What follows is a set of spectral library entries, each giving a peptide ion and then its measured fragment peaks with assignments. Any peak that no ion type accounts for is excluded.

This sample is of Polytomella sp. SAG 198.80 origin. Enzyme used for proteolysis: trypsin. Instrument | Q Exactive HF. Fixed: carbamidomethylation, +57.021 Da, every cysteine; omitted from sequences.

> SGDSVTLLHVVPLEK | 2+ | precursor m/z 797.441
129.102	37	y1-18
147.112	39	y1
258.143	91	y2-18
260.086	76	b3
276.153	102	y2
329.106	109	b4-18
336.200	66	int. HVV
340.185	66	int. PLE
347.115	90	b4
350.216	70	int. LHV
364.232	29	int. LLH
389.235	46	y3
402.239	34	y7-18^2
411.247	32	y7^2
428.175	92	b5-18
449.285	46	int. LHVV
463.300	47	int. LLHV
465.280	74	int. TLLH
468.279	30	y4-18
486.289	999	y4
529.221	69	b6-18
547.231	48	b6
585.356	242	y5
642.308	124	b7-18
660.313	85	b7
684.423	82	y6
773.396	176	b8
882.463	105	a9
910.454	582	b9
934.563	322	y8
981.521	118	a10
1009.520	711	b10
1047.652	143	y9
1108.586	621	b11
1148.693	653	y10
Match confidence: 99%

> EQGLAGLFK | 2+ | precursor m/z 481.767
102.055	26	a1
120.080	59	F immonium
130.085	38	y1-17
143.117	37	int. GL-28
147.112	81	y1
171.112	22	int. GL
240.096	158	b2-18
242.148	77	int. GLA
258.106	19	b2
276.169	48	y2-18
294.179	348	y2
297.117	222	b3-18
299.169	74	int. QGL
315.127	17	b3
318.178	14	int. GLF
389.213	26	int. AGLF
407.263	90	y3
410.201	128	b4-18
464.284	403	y4
535.320	736	y5
538.254	33	b6-18
648.401	147	y6
705.424	999	y7
816.457	245	y8-17
Match confidence: 99%